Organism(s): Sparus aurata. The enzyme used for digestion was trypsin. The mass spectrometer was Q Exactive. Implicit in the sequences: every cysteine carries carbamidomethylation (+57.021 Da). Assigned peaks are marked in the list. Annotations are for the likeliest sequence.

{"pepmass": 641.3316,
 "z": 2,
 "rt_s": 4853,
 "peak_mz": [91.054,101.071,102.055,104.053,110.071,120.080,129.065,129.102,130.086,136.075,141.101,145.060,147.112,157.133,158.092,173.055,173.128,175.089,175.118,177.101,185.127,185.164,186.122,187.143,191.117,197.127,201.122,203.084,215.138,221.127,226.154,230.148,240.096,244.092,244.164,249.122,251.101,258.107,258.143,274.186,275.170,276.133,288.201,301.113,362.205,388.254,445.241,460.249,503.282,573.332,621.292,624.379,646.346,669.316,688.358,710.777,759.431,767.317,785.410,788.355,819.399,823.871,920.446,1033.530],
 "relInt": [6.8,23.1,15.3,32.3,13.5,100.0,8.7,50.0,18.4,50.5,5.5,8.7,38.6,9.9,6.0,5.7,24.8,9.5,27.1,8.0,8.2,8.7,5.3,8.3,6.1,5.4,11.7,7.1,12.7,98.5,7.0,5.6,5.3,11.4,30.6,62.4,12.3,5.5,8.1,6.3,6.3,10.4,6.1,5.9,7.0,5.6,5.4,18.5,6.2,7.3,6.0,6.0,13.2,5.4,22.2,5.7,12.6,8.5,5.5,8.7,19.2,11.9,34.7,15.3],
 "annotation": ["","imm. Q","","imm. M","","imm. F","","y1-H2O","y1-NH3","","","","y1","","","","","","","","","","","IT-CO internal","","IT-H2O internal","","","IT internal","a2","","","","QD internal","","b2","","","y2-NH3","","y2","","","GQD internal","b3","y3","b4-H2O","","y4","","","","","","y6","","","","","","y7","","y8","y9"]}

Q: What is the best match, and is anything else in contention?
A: TFITMGQDLQK [0.99]